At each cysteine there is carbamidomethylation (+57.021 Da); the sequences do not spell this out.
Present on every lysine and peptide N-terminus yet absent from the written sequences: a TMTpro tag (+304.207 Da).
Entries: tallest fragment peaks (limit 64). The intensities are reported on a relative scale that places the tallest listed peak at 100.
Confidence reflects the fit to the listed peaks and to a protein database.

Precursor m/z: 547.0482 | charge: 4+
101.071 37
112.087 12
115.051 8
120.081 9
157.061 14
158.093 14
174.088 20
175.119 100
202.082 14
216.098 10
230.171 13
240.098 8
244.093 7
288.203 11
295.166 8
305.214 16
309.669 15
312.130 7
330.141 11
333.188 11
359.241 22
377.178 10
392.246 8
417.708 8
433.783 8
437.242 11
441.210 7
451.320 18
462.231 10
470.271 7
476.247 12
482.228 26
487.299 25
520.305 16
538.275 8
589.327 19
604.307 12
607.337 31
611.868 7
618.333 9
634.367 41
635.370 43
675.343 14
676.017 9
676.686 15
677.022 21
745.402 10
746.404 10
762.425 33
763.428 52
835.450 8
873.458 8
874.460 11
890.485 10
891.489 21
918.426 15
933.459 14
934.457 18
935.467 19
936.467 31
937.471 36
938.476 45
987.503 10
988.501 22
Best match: KEIQDETDRETGR
Reliability: secure, 99%
Mods: only the fixed ones
Theoretical neutral mass: 2184.1632 Da
Precursor mass error: +0.2 ppm
Intensity explained: 24%
Bonds covered: 7 of 12
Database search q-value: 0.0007
Neutral mass: 2184.164 Da
Order not fixed by the main ion series: K1-E2, I3-D5, T7-D8, T11-G12
What each peak is: y1 (175.119) | y3 (333.188) | y4 (462.231) | y5 (618.333) | y5^2 (309.669) | y7^2 (417.708) | y8^2 (482.228) | b2^2 (433.783) | b5^2 (611.868) | y1-17 (158.093) | immonium Q (101.071) | immonium R-17 (112.087) | whole tag (305.214)
Probable second peptide in the scan: SQSIDQAQVSDR, 3+, precursor 546.62. Ions: y3 (377.178) | y4 (476.247) | b2 (520.305) | y5 (604.307) | b3 (607.337) | y6 (675.343) | b5 (835.450) | y8 (918.426)

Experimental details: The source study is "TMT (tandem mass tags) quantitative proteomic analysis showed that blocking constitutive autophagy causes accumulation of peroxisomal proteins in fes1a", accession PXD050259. Sample species: Arabidopsis thaliana. The sample: material: seedlings; medium: MS solid medium. Proteins were subjected to digestion with trypsin. The peptide ions were fragmented by HCD; the mass spectrometer was Q Exactive HF.